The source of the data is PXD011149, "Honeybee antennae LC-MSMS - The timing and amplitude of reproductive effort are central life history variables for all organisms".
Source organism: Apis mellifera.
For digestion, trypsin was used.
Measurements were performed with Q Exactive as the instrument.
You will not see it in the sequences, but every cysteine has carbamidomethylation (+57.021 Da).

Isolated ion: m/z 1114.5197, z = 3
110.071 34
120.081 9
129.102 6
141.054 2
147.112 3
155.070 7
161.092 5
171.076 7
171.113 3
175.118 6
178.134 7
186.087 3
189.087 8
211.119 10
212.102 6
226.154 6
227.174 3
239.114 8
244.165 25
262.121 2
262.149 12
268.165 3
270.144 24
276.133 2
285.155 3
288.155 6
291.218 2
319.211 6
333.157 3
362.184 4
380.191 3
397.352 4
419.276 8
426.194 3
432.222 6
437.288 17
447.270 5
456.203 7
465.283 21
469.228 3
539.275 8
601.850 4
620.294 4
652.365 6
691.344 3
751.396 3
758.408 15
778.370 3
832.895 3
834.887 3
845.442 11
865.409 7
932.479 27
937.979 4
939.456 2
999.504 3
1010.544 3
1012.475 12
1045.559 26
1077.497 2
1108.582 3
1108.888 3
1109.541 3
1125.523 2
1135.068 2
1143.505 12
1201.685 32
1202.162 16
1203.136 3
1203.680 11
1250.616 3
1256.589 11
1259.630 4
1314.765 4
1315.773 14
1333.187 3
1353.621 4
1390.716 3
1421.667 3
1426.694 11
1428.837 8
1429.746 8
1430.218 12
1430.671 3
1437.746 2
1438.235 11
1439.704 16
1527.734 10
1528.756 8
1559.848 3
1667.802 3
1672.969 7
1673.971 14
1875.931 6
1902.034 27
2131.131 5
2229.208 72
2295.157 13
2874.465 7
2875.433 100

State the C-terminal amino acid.
Lysine [K].

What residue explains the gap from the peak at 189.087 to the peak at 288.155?
The gap comes to 99.068. The residue that fits is valine (V), residue mass 99.068.

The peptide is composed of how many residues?
Its length is 31 residues.

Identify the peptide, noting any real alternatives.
{"STVANFQCTDIDDPLHTGLIMFSSGTTGMPK": "99%"}

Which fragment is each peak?
147.112: y1+
244.165: y2+
432.222: y4+
691.344: y7+
778.370: y8+
865.409: y9+
1012.475: y10+
1143.505: y11+
1256.589: y12+
1426.694: y14+
1527.734: y15+
832.895: y16++
937.979: y18++
1109.541: y21++
189.087: b2+
288.155: b3+
620.294: b6+
129.102: y1-H2O+
226.154: y2-H2O+
1125.523: y11-H2O+
171.076: b2-H2O+
270.144: b3-H2O+
456.203: b5-NH3+
161.092: a2+
285.155: internal VAN
110.071: imm H
120.081: imm F

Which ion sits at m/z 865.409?
Ion: y9+. m/z: 865.409. Corresponds to the last 9 residues (SSGTTGMPK), charge 1+.